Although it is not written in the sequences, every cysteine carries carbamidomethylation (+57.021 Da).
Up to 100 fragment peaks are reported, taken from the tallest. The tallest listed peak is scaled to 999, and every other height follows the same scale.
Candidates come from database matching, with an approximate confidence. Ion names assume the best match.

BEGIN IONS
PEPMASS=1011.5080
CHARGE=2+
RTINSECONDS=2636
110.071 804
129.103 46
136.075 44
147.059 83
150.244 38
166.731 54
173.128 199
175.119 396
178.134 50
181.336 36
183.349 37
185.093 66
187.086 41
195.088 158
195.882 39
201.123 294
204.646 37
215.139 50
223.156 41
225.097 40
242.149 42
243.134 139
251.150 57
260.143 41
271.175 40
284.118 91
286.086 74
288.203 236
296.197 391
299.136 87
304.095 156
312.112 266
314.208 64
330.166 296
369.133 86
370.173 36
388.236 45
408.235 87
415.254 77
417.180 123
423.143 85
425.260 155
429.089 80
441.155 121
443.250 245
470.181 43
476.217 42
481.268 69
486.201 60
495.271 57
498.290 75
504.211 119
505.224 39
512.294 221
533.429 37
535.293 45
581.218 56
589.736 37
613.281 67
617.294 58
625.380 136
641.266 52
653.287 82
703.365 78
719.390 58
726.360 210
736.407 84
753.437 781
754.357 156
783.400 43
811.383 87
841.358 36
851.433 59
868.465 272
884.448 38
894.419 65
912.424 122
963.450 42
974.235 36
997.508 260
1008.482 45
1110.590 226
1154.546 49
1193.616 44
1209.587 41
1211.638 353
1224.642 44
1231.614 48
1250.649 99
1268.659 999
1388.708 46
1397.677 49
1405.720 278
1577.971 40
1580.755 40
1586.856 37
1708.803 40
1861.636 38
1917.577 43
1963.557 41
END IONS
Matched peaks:
- 175.12: y(1) +R
- 288.20: y(2) +L
- 425.26: y(3) +H
- 512.29: y(4) +S
- 625.38: y(5) +L
- 753.44: y(6) +Q
- 868.47: y(7) +D
- 997.51: y(8) +E
- 1110.59: y(9) +L
- 1211.64: y(10) +T
- 1268.66: y(11) +G
- 1405.72: y(12) +H
- 703.37: y(12)^2
- 617.29: b(5)
- 754.36: b(6) +H
- 811.38: b(7) +G
- 912.42: b(8) +T
- 1154.55: b(10) +LE
- 271.18: y(2)-17
- 408.24: y(3)-17
- 495.27: y(4)-17
- 736.41: y(6)-17
- 851.43: y(7)-17
- 1250.65: y(11)-18
- 894.42: b(8)-18
- 129.10: a(1)
- 726.36: a(6)
- 173.13: int SI-28
- 195.09: int HG
- 201.12: int SI
- 215.14: int TL
- 223.16: int HL-28
- 225.10: int SH
- 242.15: int QL
- 243.13: int IE
- 251.15: int HL
- 330.17: int SIE
- 110.07: imm H
Ranked matches:
1. [+43.0058]-ISIEMHGTLEDQLSHLR (firm)
PTMs: carbamylation on the N-terminus; Chemical formula: C85H140N26O29S; Mass error: +0.7 ppm; Backbone bonds with an ion: 12 of 16; Protein: Alpha-actinin-1 (ACTN1, P12814); Position in protein: 656-672; Taxon: Homo sapiens; Observed mass: 2021.001 Da; Residues whose order the peaks leave open: I1-M5

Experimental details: Source species: Homo sapiens. Sample details: clinical group: histologically normal; time: adult; material: platelets; extract: SDS-PAGE gel protein fractionation; method: gel fractionation, LTQ Orbitrap Velos; fraction: 34. The protein sample was treated with trypsin for digestion. Fragmentation mode: HCD.